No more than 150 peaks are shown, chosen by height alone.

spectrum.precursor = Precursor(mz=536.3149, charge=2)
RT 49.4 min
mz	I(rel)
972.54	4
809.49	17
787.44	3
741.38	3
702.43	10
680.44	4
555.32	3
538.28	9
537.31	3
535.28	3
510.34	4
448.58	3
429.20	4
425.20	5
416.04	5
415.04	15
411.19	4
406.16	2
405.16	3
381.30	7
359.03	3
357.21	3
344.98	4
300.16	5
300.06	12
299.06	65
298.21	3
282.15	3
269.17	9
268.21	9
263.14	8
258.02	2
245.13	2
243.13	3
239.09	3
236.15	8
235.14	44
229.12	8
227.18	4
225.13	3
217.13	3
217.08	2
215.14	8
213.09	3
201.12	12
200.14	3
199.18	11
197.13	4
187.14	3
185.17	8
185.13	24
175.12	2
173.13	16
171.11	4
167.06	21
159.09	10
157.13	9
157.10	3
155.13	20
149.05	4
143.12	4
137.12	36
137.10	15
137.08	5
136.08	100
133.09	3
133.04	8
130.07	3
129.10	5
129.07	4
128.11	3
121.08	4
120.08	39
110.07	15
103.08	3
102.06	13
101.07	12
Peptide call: VYEAVELLK(+8) 90%
PTMs: a heavy SILAC label on K9
Elemental formula: C44[13C]6H82N8[15N]2O15
Theoretical neutral mass: 1070.6103 Da
Error: +4.6 ppm
Intensity explained: 39%
Bond coverage: 7 of 8
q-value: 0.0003
Precursor neutral mass: 1070.615 Da
Peaks accounted for:
y1	155.13
y2	268.21
y3	381.30
y4	510.34
y6	680.44
y7	809.49
y8	972.54
b2	263.14
y1-H2O	137.12
b2-H2O	245.13
a2	235.14
int EAV-H2O	282.15
int EAV	300.16
int EAVE	429.20
immonium E	102.06
immonium Y	136.08
immonium Y isotope	137.08
a2 isotope	236.15

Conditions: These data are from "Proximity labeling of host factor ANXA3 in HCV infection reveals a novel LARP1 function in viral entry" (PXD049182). Experimental condition: organism: Homo sapiens; hepatitis C virus; strain: Huh7.5; material: cell lysate streptavidin pull-down; extract: biotinylated proteins, streptavidin enrichment, in-gel trypsin digest. The digestion used trypsin. Acquired on Q Exactive with HCD.